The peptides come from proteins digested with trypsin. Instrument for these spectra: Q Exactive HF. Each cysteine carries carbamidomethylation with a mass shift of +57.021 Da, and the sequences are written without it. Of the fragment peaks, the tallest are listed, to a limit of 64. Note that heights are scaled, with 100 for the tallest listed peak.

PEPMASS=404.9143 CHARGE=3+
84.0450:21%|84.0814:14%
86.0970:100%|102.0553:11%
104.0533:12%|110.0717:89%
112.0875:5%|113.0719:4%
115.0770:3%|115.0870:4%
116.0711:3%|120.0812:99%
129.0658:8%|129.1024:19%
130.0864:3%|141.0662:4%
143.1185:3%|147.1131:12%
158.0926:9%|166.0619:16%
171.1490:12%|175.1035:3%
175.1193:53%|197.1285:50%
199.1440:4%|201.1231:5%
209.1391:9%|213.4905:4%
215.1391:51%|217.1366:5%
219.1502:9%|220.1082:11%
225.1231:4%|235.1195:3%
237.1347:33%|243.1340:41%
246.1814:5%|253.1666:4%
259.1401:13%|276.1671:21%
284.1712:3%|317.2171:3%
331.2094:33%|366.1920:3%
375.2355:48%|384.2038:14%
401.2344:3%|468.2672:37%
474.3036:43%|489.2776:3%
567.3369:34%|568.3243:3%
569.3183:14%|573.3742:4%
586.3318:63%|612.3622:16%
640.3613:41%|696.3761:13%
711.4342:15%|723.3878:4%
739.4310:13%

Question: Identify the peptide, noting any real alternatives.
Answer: MLRPAAVVVTR
Est. probability: 0.99
Alternative assignments: -

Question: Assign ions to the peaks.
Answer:
- imm L/I, 86.0970
- imm M, 104.0533
- imm R-NH3, 112.0875
- y1-NH3+, 158.0926
- y1+, 175.1193
- b3++, 201.1231
- a2+, 217.1366
- y2-NH3+, 259.1401
- y2+, 276.1671
- y3+, 375.2355
- b3-NH3+, 384.2038
- b3+, 401.2344
- y4+, 474.3036
- b5+, 569.3183
- y5+, 573.3742
- a6+, 612.3622
- b6+, 640.3613
- a7+, 711.4342
- b7+, 739.4310

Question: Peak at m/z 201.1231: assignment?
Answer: Ion: b3++. m/z: 201.1231. Corresponds to the first 3 residues (MLR), charge 2+.

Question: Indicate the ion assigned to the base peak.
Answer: That peak, m/z 86.0970, is imm L/I: the immonium ion of leucine or isoleucine.

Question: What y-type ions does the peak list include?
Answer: y1, y2, y3, y4 and y5.

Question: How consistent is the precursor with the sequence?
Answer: Calculation gives m/z 404.9130, hence an error of +3.1 ppm.